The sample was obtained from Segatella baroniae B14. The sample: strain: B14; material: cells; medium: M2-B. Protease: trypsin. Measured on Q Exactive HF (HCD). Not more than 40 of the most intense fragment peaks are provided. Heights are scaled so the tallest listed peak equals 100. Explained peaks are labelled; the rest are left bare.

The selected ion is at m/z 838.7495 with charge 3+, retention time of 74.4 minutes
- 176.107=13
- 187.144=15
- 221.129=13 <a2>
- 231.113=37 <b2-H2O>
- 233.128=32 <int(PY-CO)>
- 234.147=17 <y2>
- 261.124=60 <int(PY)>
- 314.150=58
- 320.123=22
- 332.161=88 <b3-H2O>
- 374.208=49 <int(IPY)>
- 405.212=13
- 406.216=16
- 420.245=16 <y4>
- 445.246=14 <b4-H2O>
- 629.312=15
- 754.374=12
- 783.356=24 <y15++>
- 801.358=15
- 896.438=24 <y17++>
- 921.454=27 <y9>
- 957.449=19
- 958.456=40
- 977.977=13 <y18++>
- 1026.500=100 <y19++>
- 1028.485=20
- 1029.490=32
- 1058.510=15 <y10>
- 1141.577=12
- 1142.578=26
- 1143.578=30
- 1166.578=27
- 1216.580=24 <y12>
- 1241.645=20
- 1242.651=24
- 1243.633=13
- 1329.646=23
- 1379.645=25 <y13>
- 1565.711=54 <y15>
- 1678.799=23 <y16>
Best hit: FTTIPYIIGEYGTHGESDISVSK
Conf.: very strong
Other contenders: none close
Modified residues: none | Formula: C114H172N26O38 | Calculated monoisotopic mass: 2513.2326 Da | Share of listed intensity explained: 58% | Bonds covered: 11 of 22